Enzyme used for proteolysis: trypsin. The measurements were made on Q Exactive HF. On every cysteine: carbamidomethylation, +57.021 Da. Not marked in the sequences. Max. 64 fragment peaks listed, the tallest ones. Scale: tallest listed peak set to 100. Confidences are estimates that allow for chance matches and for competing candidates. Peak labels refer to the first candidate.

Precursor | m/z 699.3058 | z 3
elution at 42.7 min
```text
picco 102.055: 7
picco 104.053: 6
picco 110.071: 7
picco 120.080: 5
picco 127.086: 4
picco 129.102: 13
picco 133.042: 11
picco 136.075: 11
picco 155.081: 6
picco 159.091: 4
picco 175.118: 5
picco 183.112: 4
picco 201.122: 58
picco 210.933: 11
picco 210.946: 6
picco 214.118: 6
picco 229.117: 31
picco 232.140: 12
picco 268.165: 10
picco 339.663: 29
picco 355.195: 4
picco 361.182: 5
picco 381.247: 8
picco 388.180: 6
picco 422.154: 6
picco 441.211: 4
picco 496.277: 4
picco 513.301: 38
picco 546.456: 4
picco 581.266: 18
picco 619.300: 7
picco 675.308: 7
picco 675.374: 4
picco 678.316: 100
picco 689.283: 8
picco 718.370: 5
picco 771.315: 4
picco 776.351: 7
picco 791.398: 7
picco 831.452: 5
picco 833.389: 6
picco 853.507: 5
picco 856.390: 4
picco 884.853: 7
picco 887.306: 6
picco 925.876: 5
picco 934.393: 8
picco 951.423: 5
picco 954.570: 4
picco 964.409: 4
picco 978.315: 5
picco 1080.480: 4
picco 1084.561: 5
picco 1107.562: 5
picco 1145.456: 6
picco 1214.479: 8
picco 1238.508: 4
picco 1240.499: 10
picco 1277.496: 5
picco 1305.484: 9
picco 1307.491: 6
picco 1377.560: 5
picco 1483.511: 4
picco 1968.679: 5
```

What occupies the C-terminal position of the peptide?
R, arginine.

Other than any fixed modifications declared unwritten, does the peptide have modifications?
Negative.

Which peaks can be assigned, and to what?
175.12 y1 +R, 232.14 y2 +G, 361.18 y3 +E, 581.27 y5 +GY, 678.32 y6 +P, 339.66 y6 2+, 791.40 y7 +I, 951.42 y8 +C, 1080.48 y9 +E, 1240.50 y10 +C, 1377.56 y11 +H, 689.28 y11 2+, 884.85 y14 2+ +NNY, 934.39 y15 2+ +V, 229.12 b2 +DL, 856.39 b7, 1145.46 b9 +CE, 1305.48 b10 +C, 925.88 y15-NH3 2+, 201.12 a2, 1277.50 a10, 127.09 int PG-CO, 155.08 int PG, 214.12 int VN, 268.17 int IPG, 102.06 E immonium, 110.07 H immonium, 133.04 C(cam) immonium, 136.08 Y immonium

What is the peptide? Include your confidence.
#1 DLVNNYHCECIPGYEGR: 99%

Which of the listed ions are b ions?
b2, b7, b9 and b10.

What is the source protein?
Fibropellin-1-like (LOC116301283, A0A6P8IHM8, Actinia tenebrosa), residues 265 to 281.